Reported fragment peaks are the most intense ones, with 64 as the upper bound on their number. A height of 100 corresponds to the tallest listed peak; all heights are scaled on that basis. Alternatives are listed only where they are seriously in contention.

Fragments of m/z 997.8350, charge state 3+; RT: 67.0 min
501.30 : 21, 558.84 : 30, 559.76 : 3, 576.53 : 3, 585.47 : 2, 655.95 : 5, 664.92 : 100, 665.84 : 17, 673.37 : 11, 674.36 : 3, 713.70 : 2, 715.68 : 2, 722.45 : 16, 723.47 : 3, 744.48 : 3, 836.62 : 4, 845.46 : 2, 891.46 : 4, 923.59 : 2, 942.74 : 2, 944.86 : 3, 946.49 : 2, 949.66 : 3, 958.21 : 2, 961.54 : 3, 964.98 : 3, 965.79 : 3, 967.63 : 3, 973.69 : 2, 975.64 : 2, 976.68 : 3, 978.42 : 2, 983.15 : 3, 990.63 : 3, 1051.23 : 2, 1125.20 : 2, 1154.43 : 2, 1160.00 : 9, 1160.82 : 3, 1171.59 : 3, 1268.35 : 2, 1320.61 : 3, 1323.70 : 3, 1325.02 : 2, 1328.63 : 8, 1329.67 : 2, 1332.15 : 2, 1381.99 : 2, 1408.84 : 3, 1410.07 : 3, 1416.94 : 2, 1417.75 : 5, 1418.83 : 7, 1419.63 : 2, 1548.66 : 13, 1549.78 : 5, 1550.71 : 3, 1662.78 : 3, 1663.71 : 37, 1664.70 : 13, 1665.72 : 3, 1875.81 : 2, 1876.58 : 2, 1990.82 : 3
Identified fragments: 501.30 [y5 2+] | 558.84 [y6 2+] | 664.92 [y8 2+] | 673.37 [b4] | 674.36 [b4 13C] | 722.45 [y9 2+] | 744.48 [b5] | 836.62 [y11 2+] | 891.46 [b6] | 990.63 [b7] | 1160.00 [y17 2+] | 1320.61 [b10] | 1328.63 [y8] | 1329.67 [y8 13C] | 1332.15 [y20 2+] | 1548.66 [b12] | 1549.78 [b12 13C] | 1663.71 [b13] | 1664.70 [b13 13C] | 1875.81 [b15] | 1990.82 [b16]
Putative peptide: [+229.1629]-VQTDAFVSNELDDPDDLQC[+125.0477]K[+229.1629]R (high, 99%)
Mods: a TMT 6/10/11-plex tag on the N-terminus, N-ethylmaleimide on C19 and a TMT 6/10/11-plex tag on K20
Calculated mass: 2990.4697 Da
Explained intensity: 69%
Species: Mus musculus
Measured neutral mass: 2990.483 Da
Stretches of unproven order: Q2-D4, S8-E10, L11-D12, P14-D15, L17-R21

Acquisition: Source organism: Mus musculus. Digestion of the proteins employed trypsin. The measurements used LTQ Orbitrap Velos as the mass spectrometer and CID for fragmentation. Fragment tolerance: 0.5 m/z.